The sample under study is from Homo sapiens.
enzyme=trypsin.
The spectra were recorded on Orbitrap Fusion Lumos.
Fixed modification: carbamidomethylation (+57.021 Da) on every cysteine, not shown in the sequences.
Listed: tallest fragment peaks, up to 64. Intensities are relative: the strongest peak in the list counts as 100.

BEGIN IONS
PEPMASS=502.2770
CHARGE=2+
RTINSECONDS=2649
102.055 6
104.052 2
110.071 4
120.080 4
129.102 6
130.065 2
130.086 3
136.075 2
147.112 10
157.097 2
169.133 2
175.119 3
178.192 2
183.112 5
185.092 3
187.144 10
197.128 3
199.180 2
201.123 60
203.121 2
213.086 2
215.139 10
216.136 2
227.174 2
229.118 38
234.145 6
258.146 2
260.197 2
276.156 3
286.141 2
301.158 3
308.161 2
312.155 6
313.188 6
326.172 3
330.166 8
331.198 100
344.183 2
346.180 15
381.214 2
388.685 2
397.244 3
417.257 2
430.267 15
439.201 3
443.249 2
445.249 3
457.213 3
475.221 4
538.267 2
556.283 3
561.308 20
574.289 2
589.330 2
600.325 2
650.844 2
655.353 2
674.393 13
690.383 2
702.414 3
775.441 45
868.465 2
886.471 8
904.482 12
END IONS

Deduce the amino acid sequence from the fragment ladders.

The neutral mass calculated from the precursor m/z 502.2770 and charge 2+ is 1002.539 Da.

Stepping through the y ions from the C-terminus, beginning from water plus a proton (19.018):
y1 147.112: +128.094 = K
y2 234.145: +87.033 = S
y3 331.198: +97.053 = P
y4 430.267: +99.069 = V
y5 561.308: +131.041 = M
y6 674.393: +113.085 = L/I
y7 775.441: +101.048 = T
y8 904.482: +129.041 = E
From: last y ion; to: whole peptide (MH+); difference: 99.06 = V

b ions, from the N-terminus, starting at a proton (1.007):
b2 229.118: +228.111 = a mass that would fit D + L/I, or E + V, or M + P
b3 330.166: +101.048 = T
b4 443.249: +113.083 = L/I
b5 574.289: +131.040 = M

The peptide comes out as VETLMVPSK, calculated mass 1002.542 Da. Note that the steps do not separate L from I.

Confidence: 99%
Fragment matches: 102.055 (imm(E)); 104.052 (imm(M)); 129.102 (y1-H2O); 130.086 (y1-NH3); 147.112 (y1); 157.097 (PS-CO internal); 169.133 (VP-CO internal); 185.092 (PS internal); 187.144 (TL-CO internal); 197.128 (VP internal); 201.123 (a2); 215.139 (TL internal); 216.136 (y2-H2O); 229.118 (b2); 234.145 (y2); 312.155 (b3-H2O); 313.188 (y3-H2O); 326.172 (ETL-H2O internal); 330.166 (b3); 331.198 (y3); 344.183 (ETL internal); 346.180 (TLM internal); 430.267 (y4); 443.249 (b4); 445.249 (TLMV internal); 475.221 (ETLM internal); 556.283 (b5-H2O); 561.308 (y5); 574.289 (b5); 655.353 (b6-H2O); 674.393 (y6); 775.441 (y7); 886.471 (y8-H2O); 904.482 (y8)